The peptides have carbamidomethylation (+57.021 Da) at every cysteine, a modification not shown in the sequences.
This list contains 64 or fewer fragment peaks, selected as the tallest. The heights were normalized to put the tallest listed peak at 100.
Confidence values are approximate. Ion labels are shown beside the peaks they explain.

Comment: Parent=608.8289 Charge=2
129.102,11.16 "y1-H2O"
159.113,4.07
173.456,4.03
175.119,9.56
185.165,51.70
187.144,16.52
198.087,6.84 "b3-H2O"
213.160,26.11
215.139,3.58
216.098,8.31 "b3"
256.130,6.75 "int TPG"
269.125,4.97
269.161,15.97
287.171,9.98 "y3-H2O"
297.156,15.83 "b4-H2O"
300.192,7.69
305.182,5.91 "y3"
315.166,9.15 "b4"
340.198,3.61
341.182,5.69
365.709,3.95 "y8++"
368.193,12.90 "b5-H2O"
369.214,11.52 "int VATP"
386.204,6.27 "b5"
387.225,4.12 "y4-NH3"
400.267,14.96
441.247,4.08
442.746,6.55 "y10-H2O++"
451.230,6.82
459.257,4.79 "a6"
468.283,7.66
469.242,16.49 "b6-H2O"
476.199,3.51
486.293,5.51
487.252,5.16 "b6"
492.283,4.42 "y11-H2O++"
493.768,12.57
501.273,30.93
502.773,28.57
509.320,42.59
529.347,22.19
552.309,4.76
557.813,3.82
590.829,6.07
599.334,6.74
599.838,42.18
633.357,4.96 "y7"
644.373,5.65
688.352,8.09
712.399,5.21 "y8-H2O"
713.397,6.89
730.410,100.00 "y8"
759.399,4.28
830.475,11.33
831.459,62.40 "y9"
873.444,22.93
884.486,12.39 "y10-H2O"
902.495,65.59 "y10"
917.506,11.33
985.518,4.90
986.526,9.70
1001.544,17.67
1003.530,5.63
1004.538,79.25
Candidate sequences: {"AGSVATPGTAVGTK": 0.90}
Modifications: none
Chemical formula: C51H89N15O19
Calculated mass: 1215.6459 Da
Precursor error: -2.2 ppm
Explained intensity: 41%
Protein: Conserved domain protein (cbdbA1368, A0A916NZY3)
Protein's organism: Dehalococcoides mccartyi
Observed mass: 1215.643 Da

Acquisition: The sample comes from Dehalococcoides mccartyi CBDB1. Recorded for this sample: strain: CBDB1; material: cells; medium: carbonate-buffered synthetic medium with acetate, hydrogen and 1,2,3-trichlorobenzene. The proteins underwent trypsin digestion.